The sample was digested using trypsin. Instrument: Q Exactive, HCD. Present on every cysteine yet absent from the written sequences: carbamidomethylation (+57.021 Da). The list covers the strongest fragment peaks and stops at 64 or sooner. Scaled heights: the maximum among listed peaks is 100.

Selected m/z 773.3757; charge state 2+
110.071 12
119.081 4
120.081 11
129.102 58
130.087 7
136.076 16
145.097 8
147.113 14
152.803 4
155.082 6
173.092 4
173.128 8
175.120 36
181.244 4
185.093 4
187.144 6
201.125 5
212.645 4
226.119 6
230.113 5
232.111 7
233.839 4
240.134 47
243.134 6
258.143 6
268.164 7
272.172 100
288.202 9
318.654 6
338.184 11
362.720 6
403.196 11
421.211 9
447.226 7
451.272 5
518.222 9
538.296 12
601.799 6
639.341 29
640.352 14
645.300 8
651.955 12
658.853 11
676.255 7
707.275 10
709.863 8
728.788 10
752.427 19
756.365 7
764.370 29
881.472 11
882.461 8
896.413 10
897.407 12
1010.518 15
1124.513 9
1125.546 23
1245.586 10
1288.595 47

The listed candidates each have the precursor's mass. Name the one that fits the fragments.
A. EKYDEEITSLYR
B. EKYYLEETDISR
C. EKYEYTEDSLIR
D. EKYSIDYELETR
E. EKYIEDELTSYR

Final answer: A, EKYDEEITSLYR. b and y ions matched to peaks: 12 for A, 5 for B, 6 for C, 5 for D and 7 for E.

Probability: 0.99
Matched peaks: y1 = 175.12; y2 = 338.18; y3 = 451.27; y4 = 538.30; y5 = 639.34; y6 = 752.43; y7 = 881.47; y8 = 1010.52; y9 = 1125.55; y10 = 1288.60; b2 = 258.14; b3 = 421.21; b2-H2O = 240.13; b3-H2O = 403.20; b4-H2O = 518.22; precursor-H2O^2 = 764.37; int(SL-CO) = 173.13; int(SL) = 201.13; int(EI) = 243.13; imm(Y) = 136.08